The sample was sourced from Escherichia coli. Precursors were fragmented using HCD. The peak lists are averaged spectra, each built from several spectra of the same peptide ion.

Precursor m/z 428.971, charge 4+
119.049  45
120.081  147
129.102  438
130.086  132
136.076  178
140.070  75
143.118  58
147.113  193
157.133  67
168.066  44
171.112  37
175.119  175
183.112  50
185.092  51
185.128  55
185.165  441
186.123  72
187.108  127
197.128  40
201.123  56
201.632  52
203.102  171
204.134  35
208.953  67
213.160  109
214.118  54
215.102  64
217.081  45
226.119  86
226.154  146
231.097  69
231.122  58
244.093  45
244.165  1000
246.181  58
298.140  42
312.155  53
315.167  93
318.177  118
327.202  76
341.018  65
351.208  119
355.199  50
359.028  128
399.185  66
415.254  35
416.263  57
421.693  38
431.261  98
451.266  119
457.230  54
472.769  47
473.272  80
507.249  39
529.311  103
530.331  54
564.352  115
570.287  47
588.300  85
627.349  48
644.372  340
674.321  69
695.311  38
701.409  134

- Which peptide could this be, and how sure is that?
  GKEQDHFVALDTQPK [very high]

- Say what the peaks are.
  147.113 y1, 244.165 y2, 473.272 y4, 588.300 y5, 186.123 b2, 315.167 b3, 695.311 b6, 421.693 b7 2+, 129.102 y1-H2O, 130.086 y1-NH3, 226.154 y2-H2O, 355.199 y3-NH3, 570.287 y5-H2O, 298.140 b3-NH3, 318.177 internal FVA, 431.261 internal FVAL, 120.081 immonium F

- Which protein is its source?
  Lipophilic envelope-spanning tunnel protein B (letB, P76272), residues 139 to 153.

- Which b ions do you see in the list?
  b2, b3, b6 and b7.

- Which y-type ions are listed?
  y1, y2, y4 and y5.